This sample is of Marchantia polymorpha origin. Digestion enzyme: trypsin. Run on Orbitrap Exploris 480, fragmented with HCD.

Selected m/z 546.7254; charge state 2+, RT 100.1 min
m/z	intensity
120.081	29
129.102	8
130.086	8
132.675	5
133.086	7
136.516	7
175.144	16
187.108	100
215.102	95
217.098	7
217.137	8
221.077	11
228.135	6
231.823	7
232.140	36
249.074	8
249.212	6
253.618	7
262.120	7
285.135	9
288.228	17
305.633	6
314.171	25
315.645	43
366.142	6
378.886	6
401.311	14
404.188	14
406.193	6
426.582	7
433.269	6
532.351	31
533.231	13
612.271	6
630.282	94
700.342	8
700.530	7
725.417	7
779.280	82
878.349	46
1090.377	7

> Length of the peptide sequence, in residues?
Residues: 10.

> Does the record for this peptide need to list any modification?
Reportable modification: yes; methylthio (MMTS) blocking on C4.

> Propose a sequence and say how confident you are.
DVVC[Methylthio]PEGDGR, probability 99%

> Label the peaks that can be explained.
187.108: a2 | 215.102: b2 | 630.282: y6 | 779.280: y7 | 878.349: y8 | 315.645: y6^2 | 232.140: y2 | 314.171: b3 | 404.188: y4 | 533.231: y5 | 221.077: int. VC[Methylthio]-CO | 249.074: int. VC[Methylthio] | 612.271: y6-H2O

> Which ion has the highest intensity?
That's a2 at m/z 187.108, in other words the first 2 residues (DV), charge 1+, minus CO.